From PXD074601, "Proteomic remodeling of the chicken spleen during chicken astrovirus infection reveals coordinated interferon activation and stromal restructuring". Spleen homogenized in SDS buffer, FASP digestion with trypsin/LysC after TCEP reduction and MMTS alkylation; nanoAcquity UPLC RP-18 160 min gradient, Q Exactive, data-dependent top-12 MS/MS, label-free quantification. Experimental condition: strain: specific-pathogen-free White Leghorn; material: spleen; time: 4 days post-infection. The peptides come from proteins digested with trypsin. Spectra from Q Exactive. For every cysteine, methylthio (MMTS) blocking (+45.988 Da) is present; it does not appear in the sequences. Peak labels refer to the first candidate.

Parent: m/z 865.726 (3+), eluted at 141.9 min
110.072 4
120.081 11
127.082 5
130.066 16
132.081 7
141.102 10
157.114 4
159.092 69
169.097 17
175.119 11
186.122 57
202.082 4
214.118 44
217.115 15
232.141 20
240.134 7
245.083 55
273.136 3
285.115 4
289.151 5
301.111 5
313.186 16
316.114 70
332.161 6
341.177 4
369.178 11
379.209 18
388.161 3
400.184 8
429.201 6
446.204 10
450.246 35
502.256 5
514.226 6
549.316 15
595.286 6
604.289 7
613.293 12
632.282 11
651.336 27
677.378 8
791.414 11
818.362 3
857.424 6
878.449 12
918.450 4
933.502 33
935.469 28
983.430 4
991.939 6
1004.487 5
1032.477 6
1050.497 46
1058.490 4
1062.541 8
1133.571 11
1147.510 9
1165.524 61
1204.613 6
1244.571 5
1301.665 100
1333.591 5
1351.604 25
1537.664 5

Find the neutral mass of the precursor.
2594.156 Da. Working: subtract the proton mass 1.00728 from the m/z, then multiply by 3.

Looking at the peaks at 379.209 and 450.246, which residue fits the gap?
A gap of 71.037 fits alanine (A), residue mass 71.037.

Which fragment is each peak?
175.119 y1 +R; 232.141 y2 +G; 379.209 y3 +F; 450.246 y4 +A; 549.316 y5 +V; 677.378 y6 +Q; 791.414 y7 +N; 878.449 y8 +S; 935.469 y9 +G; 1050.497 y10 +N(deam); 1165.524 y11 +D; 1351.604 y12 +W; 991.939 y17^2; 214.118 b2 +NV; 313.186 b3 +V; 613.293 b6 +DGQ; 857.424 b8 +PF; 1058.490 b10 +SN; 1244.571 b11 +W; 217.115 y4-17^2; 918.450 y9-17; 1032.477 y10-18; 1147.510 y11-18; 1333.591 y12-18; 983.430 y17-17^2; 595.286 b6-18; 186.122 a2; 202.082 SN internal; 332.161 PFS internal; 388.161 SNW internal; 400.184 VDGQ internal; 446.204 PFSN internal; 632.282 PFSNW internal; 818.362 PFSNWW internal; 120.081 F immonium; 159.092 W immonium

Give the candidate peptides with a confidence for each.
  NVVDGQPFSNWWDN(deam)GSNQVAFGR (prob. 99%)

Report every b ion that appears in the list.
b2, b3, b6, b8, b10 and b11.

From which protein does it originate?
Alpha-amylase (amy, Q98942), residues 415 to 437; the same sequence is also encoded elsewhere (other genes: 1).